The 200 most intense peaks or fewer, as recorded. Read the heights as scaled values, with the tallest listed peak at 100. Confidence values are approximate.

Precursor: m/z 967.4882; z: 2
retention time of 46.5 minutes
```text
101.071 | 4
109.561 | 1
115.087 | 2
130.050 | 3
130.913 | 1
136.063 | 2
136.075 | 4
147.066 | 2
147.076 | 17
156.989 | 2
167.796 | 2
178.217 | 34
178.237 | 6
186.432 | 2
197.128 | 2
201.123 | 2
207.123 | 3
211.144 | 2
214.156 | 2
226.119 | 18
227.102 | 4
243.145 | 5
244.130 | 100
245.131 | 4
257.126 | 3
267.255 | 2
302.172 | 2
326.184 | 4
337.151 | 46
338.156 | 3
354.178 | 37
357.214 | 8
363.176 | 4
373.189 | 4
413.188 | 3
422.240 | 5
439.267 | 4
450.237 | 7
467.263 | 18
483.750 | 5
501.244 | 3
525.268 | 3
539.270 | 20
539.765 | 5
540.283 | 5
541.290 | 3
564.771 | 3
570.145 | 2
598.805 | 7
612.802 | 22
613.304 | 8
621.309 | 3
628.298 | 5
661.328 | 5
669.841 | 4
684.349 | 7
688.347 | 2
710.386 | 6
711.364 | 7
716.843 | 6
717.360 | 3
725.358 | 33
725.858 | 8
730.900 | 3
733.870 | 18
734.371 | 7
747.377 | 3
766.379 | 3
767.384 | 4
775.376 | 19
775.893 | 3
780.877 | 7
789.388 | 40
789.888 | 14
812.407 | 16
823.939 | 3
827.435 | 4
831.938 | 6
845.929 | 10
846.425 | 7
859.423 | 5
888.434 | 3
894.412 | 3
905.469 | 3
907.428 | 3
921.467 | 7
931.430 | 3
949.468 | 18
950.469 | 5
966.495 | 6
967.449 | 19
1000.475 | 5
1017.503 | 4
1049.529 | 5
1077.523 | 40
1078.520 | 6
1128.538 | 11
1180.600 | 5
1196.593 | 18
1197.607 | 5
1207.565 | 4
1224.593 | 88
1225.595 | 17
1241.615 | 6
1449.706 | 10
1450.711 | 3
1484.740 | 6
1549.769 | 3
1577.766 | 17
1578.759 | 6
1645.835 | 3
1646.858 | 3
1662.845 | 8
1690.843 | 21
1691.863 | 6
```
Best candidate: (pyro)-QPQLPHQHQFPQQLPQ
Conf.: 99%
Also possible: none
Modifications: cyclisation to pyroglutamate on the N-terminus
Formula: C88H128N26O24
Theoretical neutral mass: 1932.9595 Da
Precursor error: +1.2 ppm
Intensity explained: 72%
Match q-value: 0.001
Protein's organism: Hordeum vulgare
What each peak is:
147.076: y1
244.130: y2
357.214: y3
710.386: y6
1484.740: y12
337.151: b3
450.237: b4
684.349: b6
812.407: b7
949.468: b8
1077.523: b9
539.270: b9++
1224.593: b10
612.802: b10++
661.328: b11++
1449.706: b12
725.358: b12++
1577.766: b13
789.388: b13++
1690.843: b14
845.929: b14++
130.050: y1-NH3
226.119: y2-H2O
227.102: y2-NH3
467.263: y4-H2O
1207.565: b10-NH3
716.843: b12-NH3++
780.877: b13-NH3++
422.240: a4
921.467: a8
1049.529: a9
1196.593: a10
1549.769: a13
1662.845: a14
211.144: internal LP
245.131: internal FP
257.126: internal QQ
354.178: internal PQQ
363.176: internal PHQ
373.189: internal QFP
501.244: internal QFPQ
628.298: internal PHQHQ
101.071: imm(Q)
338.156: b3 M+1
613.304: b10++ M+1
725.858: b12++ M+1
789.888: b13++ M+1
846.425: b14++ M+1
950.469: b8 M+1
1078.520: b9 M+1
1225.595: b10 M+1
1450.711: b12 M+1
1578.759: b13 M+1

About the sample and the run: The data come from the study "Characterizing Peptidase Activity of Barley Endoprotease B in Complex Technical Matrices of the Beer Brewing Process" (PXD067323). The study's record names Hordeum vulgare subsp. vulgare and Komagataella phaffii. The workflow contained no protease digestion step. Note that the data were acquired on Orbitrap Fusion Lumos with HCD fragmentation.